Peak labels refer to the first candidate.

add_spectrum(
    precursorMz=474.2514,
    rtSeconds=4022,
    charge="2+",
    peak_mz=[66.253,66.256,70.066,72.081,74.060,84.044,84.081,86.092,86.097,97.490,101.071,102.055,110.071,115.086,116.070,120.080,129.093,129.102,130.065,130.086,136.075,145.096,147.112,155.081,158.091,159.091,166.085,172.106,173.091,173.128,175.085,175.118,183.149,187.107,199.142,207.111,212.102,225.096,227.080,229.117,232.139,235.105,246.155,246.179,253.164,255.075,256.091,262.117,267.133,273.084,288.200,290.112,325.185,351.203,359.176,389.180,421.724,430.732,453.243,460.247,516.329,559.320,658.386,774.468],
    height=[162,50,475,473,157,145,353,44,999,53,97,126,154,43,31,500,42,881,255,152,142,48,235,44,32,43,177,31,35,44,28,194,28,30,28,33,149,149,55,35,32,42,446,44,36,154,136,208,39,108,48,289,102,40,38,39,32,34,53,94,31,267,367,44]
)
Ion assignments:
175.12,y1 +R
246.16,y2 +A
460.25,y4 +VD
559.32,y5 +V
658.39,y6 +V
430.73,y7++ +W(ox)
290.11,b2 +SW(ox)
389.18,b3 +V
158.09,y1-NH3
421.72,y7-H2O++
262.12,a2
72.08,imm. V
159.09,imm. W
Peptide candidates: {"SW(ox)VVVDAR": "fairly high, 90%"}
Mods: oxidation on W2 | Elemental formula: C42H66N12O13 | Mass error: +1.1 ppm | Intensity explained: 27% | Cleavages seen: 6 of 7 | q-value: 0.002 | Source protein: X-ray repair cross-complementing protein 5 (Xrcc5, P27641) | Residues: 275-282 | Protein's organism: Mus musculus | Observed mass: 946.488 Da | Stretches of unproven order: V5-D6

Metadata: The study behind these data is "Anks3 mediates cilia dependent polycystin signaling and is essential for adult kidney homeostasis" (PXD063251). The sample is from Mus musculus. Recorded for this sample: strain: Pkd1 flox/flox; Pax8rtTA; TetOCre; material: primary kidney cell culture; extract: anti-Anks3 immunoprecipitate, 75 kDa gel band. The enzyme used for digestion was trypsin. Mass spectrometer used: Q Exactive Plus.